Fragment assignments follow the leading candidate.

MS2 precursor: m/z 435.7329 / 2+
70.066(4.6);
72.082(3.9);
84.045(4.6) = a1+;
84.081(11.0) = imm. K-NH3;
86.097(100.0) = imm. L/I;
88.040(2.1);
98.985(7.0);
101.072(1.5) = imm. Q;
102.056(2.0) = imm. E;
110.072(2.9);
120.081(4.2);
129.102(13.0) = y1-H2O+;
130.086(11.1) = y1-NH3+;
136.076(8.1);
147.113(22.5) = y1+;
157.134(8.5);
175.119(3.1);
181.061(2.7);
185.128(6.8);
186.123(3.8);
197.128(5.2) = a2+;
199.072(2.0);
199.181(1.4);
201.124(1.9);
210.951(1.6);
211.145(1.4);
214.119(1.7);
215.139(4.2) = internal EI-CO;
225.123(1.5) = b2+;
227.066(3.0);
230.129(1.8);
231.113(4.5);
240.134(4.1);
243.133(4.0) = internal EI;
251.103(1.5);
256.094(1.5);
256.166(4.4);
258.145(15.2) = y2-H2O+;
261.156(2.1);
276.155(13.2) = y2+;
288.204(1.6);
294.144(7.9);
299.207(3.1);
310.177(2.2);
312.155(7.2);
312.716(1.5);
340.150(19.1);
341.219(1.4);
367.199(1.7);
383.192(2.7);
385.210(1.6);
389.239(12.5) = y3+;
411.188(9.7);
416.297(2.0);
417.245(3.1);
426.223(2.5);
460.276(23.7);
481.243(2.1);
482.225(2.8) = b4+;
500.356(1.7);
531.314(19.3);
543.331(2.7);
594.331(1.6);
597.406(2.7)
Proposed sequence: [Gln->pyro-Glu]-QIQEIEK (prob. 0.85); [Gln->pyro-Glu]-QLQELEK (prob. 0.10)
The sequence fits with Ile and with Leu.
Modifications: cyclisation to pyroglutamate on the N-terminus
Formula: C38H63N9O14
Share of listed intensity explained: 51%
Order taken from the database: Q1-I2, Q3-E4

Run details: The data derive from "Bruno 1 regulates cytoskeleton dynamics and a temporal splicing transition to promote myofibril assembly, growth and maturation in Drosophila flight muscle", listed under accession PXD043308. Taxonomy: Drosophila melanogaster. Recorded for this sample: material: flight muscle. The digest was prepared with trypsin. Note that the data were acquired on Q Exactive HF with HCD fragmentation.